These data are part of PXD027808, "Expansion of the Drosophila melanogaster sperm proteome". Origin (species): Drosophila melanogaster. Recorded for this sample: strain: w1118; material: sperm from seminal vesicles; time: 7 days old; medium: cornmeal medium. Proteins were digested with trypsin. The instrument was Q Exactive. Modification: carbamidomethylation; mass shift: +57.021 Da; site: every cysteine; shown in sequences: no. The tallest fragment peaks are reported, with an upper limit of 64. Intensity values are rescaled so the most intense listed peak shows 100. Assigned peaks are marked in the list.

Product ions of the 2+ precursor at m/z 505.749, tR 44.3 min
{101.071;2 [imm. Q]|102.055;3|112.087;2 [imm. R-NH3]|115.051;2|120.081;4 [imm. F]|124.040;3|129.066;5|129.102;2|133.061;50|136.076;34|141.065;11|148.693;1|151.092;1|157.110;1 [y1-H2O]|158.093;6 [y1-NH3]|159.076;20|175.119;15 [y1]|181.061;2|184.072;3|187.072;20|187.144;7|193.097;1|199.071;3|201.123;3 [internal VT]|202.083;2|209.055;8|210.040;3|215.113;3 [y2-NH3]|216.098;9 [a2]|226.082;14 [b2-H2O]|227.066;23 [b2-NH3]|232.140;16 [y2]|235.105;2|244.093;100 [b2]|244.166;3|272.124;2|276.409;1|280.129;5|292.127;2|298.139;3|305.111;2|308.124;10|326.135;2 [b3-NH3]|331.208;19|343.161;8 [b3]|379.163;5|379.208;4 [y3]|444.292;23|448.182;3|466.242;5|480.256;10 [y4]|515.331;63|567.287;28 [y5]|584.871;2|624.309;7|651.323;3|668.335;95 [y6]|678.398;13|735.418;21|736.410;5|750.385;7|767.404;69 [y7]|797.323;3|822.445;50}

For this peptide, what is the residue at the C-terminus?
Residue: arginine (R).

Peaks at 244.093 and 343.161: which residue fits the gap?
Here the gap is 99.068, a match for valine (V) with its residue mass of 99.068.

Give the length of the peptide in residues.
9 residues.

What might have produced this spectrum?
1. DQVTSTFGR	confident, 99%
Apparently also in the isolation window: GESGYAIVGR/2 at m/z 504.76, with b2 = 187.07; y3 = 331.21; y4 = 444.29; y5 = 515.33; y7 = 735.42; y8 = 822.45